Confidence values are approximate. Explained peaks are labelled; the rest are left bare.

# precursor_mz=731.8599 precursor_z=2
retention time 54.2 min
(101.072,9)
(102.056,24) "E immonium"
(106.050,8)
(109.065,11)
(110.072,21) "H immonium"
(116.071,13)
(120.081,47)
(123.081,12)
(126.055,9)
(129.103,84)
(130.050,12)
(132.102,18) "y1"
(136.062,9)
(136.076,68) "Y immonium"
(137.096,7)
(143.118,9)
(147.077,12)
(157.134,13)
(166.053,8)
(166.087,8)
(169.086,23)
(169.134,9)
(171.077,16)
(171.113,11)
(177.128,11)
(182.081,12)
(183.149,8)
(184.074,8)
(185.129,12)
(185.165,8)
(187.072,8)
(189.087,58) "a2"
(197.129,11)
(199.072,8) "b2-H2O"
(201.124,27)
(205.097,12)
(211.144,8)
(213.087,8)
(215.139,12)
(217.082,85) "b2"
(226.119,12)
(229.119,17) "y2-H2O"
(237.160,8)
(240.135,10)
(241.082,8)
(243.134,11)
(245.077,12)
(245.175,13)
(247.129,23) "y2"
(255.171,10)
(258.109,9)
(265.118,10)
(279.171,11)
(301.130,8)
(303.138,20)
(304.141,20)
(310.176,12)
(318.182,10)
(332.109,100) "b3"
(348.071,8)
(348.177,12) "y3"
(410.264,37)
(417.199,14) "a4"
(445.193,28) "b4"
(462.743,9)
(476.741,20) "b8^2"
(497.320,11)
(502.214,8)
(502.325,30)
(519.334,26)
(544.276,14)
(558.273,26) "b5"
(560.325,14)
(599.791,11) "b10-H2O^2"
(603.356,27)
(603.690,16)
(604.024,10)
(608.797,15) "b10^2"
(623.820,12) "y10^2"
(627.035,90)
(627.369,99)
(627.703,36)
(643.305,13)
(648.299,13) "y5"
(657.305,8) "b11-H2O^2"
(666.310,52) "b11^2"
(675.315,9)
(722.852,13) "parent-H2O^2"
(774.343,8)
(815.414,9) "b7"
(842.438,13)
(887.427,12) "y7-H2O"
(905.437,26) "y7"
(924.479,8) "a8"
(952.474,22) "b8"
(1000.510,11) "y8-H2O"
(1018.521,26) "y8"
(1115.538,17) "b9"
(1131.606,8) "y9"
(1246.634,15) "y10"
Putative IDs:
#1 SEDLLKEHYTDL (high, 99%)
Elemental formula: C64H99N15O24
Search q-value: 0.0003
Neutral mass: 1461.705 Da
Residues whose order the peaks leave open: S1-E2, K6-E7

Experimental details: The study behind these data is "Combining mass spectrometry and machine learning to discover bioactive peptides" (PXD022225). Derived from Mus musculus. Heat-stabilized tissue extracted with 0.5% acetic acid or 6 M urea, 10 kDa MWCO filtration, C8 StageTips, no reduction/alkylation; nano-LC C18 160 min gradient on Q Exactive/QE HF, top6 HCD DDA. Sample conditions: material: brain; strain: C57BL/KS; genotype: Lepr db/+; health: lean control; time: age 15 weeks. Keep in mind that nobody digested this sample with a protease before measuring it. The fragments were produced by HCD.